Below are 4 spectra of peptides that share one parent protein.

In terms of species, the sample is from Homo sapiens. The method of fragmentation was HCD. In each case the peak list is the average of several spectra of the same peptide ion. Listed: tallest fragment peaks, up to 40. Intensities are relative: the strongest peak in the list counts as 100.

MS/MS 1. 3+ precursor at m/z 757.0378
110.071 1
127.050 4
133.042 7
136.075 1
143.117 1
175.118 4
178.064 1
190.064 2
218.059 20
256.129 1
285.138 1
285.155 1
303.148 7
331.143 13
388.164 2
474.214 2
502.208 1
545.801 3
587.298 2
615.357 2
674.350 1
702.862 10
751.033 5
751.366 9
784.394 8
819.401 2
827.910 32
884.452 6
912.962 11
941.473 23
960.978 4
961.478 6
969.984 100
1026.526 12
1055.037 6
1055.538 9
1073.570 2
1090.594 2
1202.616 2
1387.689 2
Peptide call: C[+57.0215]GIGGGISYGQEGSSGAVSTRIR
Certainty: 99%
Explained peaks: 175.12 y1, 1090.59 y11, 545.80 y11++, 674.35 y13++, 702.86 y14++, 784.39 y15++, 827.91 y16++, 884.45 y17++, 912.96 y18++, 941.47 y19++, 969.98 y20++, 1026.53 y21++, 1055.04 y22++, 218.06 b2, 331.14 b3, 388.16 b4, 502.21 b6, 615.36 y5-NH3, 1073.57 y11-NH3, 1202.62 y12-NH3, 1387.69 y14-NH3, 819.40 y16-NH3++, 960.98 y20-H2O++, 961.48 y20-NH3++, 133.04 a1, 190.06 a2, 303.15 a3, 474.21 a6, 751.03 precursor-H2O+++, 751.37 precursor-NH3+++, 285.16 GIGG internal, 136.08 imm. Y, 1055.54 y22++ isotope

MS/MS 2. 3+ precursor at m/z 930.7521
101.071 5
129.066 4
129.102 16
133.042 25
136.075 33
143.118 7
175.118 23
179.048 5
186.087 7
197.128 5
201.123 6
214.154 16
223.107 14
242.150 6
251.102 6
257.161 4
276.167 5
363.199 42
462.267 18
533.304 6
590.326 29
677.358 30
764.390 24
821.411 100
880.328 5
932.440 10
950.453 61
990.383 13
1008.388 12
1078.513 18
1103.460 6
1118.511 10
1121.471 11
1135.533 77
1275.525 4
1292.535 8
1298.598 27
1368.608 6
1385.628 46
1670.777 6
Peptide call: QISSC[+57.0215]GTGC[+57.0215]GIGGGISYGQEGSSGAVSTR
Certainty: 99%
Explained peaks: 175.12 y1, 276.17 y2, 363.20 y3, 462.27 y4, 533.30 y5, 590.33 y6, 677.36 y7, 764.39 y8, 821.41 y9, 950.45 y10, 1078.51 y11, 1135.53 y12, 1298.60 y13, 1385.63 y14, 242.15 b2, 1008.39 b10, 1121.47 b11, 1292.54 b14, 932.44 y10-H2O, 1118.51 y12-NH3, 1368.61 y14-NH3, 990.38 b10-H2O, 1103.46 b11-H2O, 101.07 a1, 214.15 a2, 129.07 GA internal, 186.09 GQ internal, 201.12 IS internal, 223.11 SY-CO internal, 251.10 SY internal, 133.04 imm. C(cam), 136.08 imm. Y

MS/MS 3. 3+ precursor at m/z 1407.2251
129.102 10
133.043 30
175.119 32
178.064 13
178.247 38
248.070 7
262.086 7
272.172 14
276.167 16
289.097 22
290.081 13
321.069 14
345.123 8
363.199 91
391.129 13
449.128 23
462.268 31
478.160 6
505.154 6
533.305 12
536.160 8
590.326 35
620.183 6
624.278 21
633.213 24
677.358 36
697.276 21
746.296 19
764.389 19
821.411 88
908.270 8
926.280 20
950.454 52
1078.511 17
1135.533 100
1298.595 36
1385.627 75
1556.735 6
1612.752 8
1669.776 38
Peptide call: C[+57.0215]ETSC[+57.0215]C[+57.0215]QPSC[+57.0215]C[+57.0215]QISSC[+57.0215]GTGC[+57.0215]GIGGGISYGQEGSSGAVSTR
Certainty: 99%
Explained peaks: 175.12 y1, 276.17 y2, 363.20 y3, 462.27 y4, 533.31 y5, 590.33 y6, 677.36 y7, 764.39 y8, 821.41 y9, 950.45 y10, 1078.51 y11, 1135.53 y12, 1298.60 y13, 1385.63 y14, 1612.75 y17, 1669.78 y18, 290.08 b2, 391.13 b3, 478.16 b4, 926.28 b7, 620.18 b5-H2O, 908.27 b7-H2O, 133.04 a1, 262.09 a2, 248.07 SC[+57.0215] internal, 289.10 C[+57.0215]Q internal, 321.07 C[+57.0215]C[+57.0215] internal, 345.12 PSC[+57.0215] internal, 449.13 C[+57.0215]C[+57.0215]Q internal, 505.15 PSC[+57.0215]C[+57.0215] internal, 536.16 SC[+57.0215]C[+57.0215]Q internal, 633.21 PSC[+57.0215]C[+57.0215]Q internal, 746.30 PSC[+57.0215]C[+57.0215]QI internal

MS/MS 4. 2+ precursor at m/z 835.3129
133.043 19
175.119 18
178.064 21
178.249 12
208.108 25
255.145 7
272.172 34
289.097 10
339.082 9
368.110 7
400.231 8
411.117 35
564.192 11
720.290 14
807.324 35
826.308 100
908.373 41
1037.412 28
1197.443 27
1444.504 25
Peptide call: QPSC[+57.0215]C[+57.0215]ETSC[+57.0215]C[+57.0215]QPR
Certainty: 99%
Explained peaks: 175.12 y1, 272.17 y2, 400.23 y3, 720.29 y5, 807.32 y6, 908.37 y7, 1037.41 y8, 1197.44 y9, 1444.50 y11, 255.15 y2-NH3, 208.11 b2-H2O, 826.31 precursor-H2O++, 289.10 C[+57.0215]Q internal, 133.04 imm. C(cam)

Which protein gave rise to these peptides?
Keratin-associated protein 1-5 (KRTAP1-5, Q9BYS1).

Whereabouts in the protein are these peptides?
QPSCCETSCCQPR (26-38), CETSCCQPSCCQISSCGTGCGIGGGISYGQEGSSGAVSTR (76-115), QISSCGTGCGIGGGISYGQEGSSGAVSTR (87-115), CGIGGGISYGQEGSSGAVSTRIR (95-117).

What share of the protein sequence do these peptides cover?
They cover 32% of the protein, 55 of its 174 residues.